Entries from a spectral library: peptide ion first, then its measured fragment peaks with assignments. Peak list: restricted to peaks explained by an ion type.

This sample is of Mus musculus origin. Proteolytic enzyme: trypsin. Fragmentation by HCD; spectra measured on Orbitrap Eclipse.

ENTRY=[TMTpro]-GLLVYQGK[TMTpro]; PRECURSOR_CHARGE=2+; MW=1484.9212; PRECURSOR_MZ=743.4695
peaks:
136.076: 3 Imm-Y;
227.175: 3 LL internal;
305.215: 20 whole tag;
334.241: 2 a1;
362.236: 46 b1;
447.325: 30 a2;
451.320: 21 y1;
475.320: 76 b2;
508.342: 57 y2;
560.410: 19 a3;
588.405: 100 b3;
618.391: 4 y3-H2O;
619.374: 13 y3-NH3;
636.401: 29 y3;
659.478: 13 a4;
687.473: 79 b4;
799.464: 54 y4;
822.541: 6 a5;
850.537: 23 b5;
898.533: 19 y5;
950.602: 2 a6;
978.595: 13 b6;
1011.617: 7 y6;
1035.619: 2 b7;
1124.702: 3 y7
Certainty: high

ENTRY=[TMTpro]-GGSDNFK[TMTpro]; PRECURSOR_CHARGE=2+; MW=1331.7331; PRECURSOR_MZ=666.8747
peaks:
305.215: 40 whole tag;
362.236: 20 b1;
419.258: 13 b2;
451.320: 72 y1;
478.295: 7 a3;
506.290: 14 b3;
598.389: 43 y2;
621.317: 100 b4;
657.869: 12 p-H2O++;
658.361: 15 p-NH3++;
695.405: 5 y3-NH3;
707.364: 7 a5;
712.432: 77 y3;
735.360: 64 b5;
827.458: 16 y4;
854.433: 34 a6;
882.428: 52 b6;
914.491: 11 y5;
971.511: 18 y6
Certainty: high

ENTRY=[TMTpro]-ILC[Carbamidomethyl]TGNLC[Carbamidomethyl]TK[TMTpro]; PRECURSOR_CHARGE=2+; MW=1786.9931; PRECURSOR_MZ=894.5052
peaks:
274.122: 2 LC[Carbamidomethyl] internal;
285.156: 2 GNL internal;
305.215: 50 whole tag;
390.304: 47 a1;
418.299: 100 b1;
433.150: 2 C[Carbamidomethyl]TGN internal;
451.320: 38 y1;
503.389: 5 a2;
531.383: 48 b2;
552.368: 31 y2;
663.419: 12 a3;
691.414: 29 b3;
694.388: 3 y3-H2O;
712.399: 51 y3;
764.466: 7 a4;
792.461: 17 b4;
825.483: 24 y4;
849.483: 11 b5;
885.500: 6 p-H2O++;
922.497: 3 y5-NH3;
935.530: 9 a6;
939.526: 10 y5;
963.526: 44 b6;
996.548: 31 y6;
1048.615: 11 a7;
1076.610: 31 b7;
1097.595: 26 y7;
1208.647: 8 a8;
1219.613: 3 b8-NH3;
1236.641: 19 b8;
1239.614: 2 y8-H2O;
1240.598: 4 y8-NH3;
1257.626: 34 y8;
1309.688: 2 a9;
1319.672: 2 b9-H2O;
1337.688: 10 b9;
1353.687: 3 y9-NH3;
1370.711: 49 y9
Certainty: high

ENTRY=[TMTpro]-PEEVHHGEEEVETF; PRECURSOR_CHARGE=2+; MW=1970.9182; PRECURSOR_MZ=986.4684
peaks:
110.071: 45 Imm-H;
166.086: 7 y1;
267.134: 9 y2;
305.214: 16 whole tag;
316.113: 6 GEE internal;
324.130: 9 HGE internal;
445.156: 10 GEEE internal;
453.173: 16 HGEE internal;
531.310: 13 b2;
536.778: 5 b7-H2O++;
545.783: 19 b7++;
610.305: 34 b8++;
610.806: 49 b8++ 13C;
632.357: 14 a3;
660.352: 76 b3;
674.826: 27 b9++;
730.341: 6 b10-H2O++;
731.425: 16 a4;
739.348: 71 b10++;
759.421: 80 b4;
788.882: 19 b11++;
844.406: 5 b12-H2O++;
853.402: 14 b12++;
868.485: 26 a5;
896.479: 100 b5;
977.961: 8 p-NH3++;
1005.541: 8 a6;
1006.548: 8 a6 13C;
1033.538: 13 b6;
1058.450: 9 y9-H2O;
1059.455: 12 y9-H2O 13C;
1076.453: 19 y9;
1077.455: 21 y9 13C;
1213.512: 8 y10
Certainty: high

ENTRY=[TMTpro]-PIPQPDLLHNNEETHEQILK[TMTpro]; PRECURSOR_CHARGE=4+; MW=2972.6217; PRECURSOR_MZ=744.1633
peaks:
110.071: 38 Imm-H;
198.123: 5 PQ-CO internal;
213.087: 9 PD internal;
226.119: 14 PQ internal;
305.215: 18 whole tag;
326.171: 9 PDL internal;
395.168: 3 HEQ internal;
438.198: 9 PQPD internal;
451.320: 50 y1;
487.357: 18 a2;
515.351: 100 b2;
564.404: 52 y2;
599.313: 9 y12+++;
642.366: 3 y8-H2O++;
677.488: 20 y3;
690.356: 4 PDLLHN internal;
712.468: 6 a4;
715.411: 4 b10++;
723.701: 17 b16+++;
740.463: 27 b4;
766.387: 16 b17+++;
772.431: 9 b11++;
788.518: 4 y4-NH3;
805.546: 17 y4;
829.938: 13 y11++;
836.953: 4 b12++;
898.466: 10 y12++;
901.474: 11 b13++;
916.578: 5 y5-H2O;
934.588: 9 y5;
942.988: 6 b14-H2O++;
951.997: 16 b14++;
952.540: 15 b6;
1011.551: 5 y14++;
1020.526: 5 b15++;
1065.625: 9 b7;
1117.589: 12 y16++;
1178.711: 11 b8
Certainty: high

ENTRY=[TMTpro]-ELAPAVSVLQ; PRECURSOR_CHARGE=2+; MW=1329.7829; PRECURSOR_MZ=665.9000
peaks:
141.102: 2 AP-CO internal;
147.076: 19 y1;
159.113: 2 VS-CO internal;
169.097: 8 AP internal;
187.108: 3 VS internal;
243.134: 2 y2-NH3;
260.160: 15 y2;
268.166: 2 PAV internal;
305.214: 2 whole tag;
355.198: 3 PAVS internal;
406.262: 1 a1;
434.257: 12 b1;
519.346: 1 a2;
547.341: 22 b2;
590.383: 5 a3;
600.367: 3 b3-H2O;
618.378: 100 b3;
758.474: 3 a5;
786.468: 38 b5;
857.542: 2 a6;
885.535: 8 b6;
954.557: 32 b7-H2O;
972.569: 12 b7;
1053.624: 3 b8-H2O;
1071.635: 2 b8
Certainty: high